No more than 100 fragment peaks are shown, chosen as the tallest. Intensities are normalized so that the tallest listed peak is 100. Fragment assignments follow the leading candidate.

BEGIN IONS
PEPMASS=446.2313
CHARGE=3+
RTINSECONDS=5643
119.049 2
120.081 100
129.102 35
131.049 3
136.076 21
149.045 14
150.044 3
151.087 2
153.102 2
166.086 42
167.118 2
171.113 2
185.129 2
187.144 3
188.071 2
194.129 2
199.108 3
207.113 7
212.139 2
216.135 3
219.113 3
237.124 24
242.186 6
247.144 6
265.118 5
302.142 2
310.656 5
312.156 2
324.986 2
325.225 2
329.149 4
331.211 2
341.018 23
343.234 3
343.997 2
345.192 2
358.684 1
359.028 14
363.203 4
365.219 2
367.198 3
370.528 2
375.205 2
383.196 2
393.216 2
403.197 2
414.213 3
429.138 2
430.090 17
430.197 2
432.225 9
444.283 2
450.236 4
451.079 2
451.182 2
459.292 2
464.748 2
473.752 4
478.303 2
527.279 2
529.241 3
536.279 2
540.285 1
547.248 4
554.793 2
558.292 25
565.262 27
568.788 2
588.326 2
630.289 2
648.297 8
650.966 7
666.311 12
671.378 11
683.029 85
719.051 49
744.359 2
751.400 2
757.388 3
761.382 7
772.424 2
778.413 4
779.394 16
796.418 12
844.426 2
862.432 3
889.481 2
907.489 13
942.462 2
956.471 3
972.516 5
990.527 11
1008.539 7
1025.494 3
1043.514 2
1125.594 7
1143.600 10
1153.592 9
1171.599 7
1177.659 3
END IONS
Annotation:
  120.08 imm. F
  166.09 y1
  565.26 b5
  558.29 y4
  237.12 int TY-CO
  136.08 imm. Y
  779.39 b7
  907.49 b8
  666.31 b6
  990.53 b9-H2O
  671.38 y5
  1143.60 a10
  1153.59 b10-H2O
  432.23 b4-H2O
  648.30 b6-H2O
  761.38 b7-H2O
  1008.54 b9
  1171.60 b10
  242.19 int LK
  265.12 int TY
  547.25 b5-H2O
  450.24 b4
  329.15 y2
  363.20 b3
  956.47 y8-H2O
  216.14 b2
  343.23 int TLK
  199.11 b2-NH3
  772.42 y6
  345.19 b3-H2O
  751.40 a7
  889.48 b8-H2O
  393.22 int KTY
  430.20 y3
  375.21 int KTY-H2O
  444.28 int TLKT
  325.23 int TLK-H2O
  451.18 int FSDT
  540.29 y4-H2O
Possible identities:
* KSFSDTLKTYF: 99%
Modifications: none | Molecular formula: C63H93N13O19 | Error: +0.7 ppm | Matched intensity: 52% | Cleavages seen: 9 of 10 | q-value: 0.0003 | Observed mass: 1335.672 Da

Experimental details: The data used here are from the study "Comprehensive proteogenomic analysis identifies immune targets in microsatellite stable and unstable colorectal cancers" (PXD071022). Species sampled: Homo sapiens. Recorded for this sample: material: primary tumor tissue (colon); clinical group: colorectal adenocarcinoma; extract: HLA class I peptides (W6/32 immunoprecipitation). Enzyme field: none; sample not digested. Instrument: Orbitrap Ascend.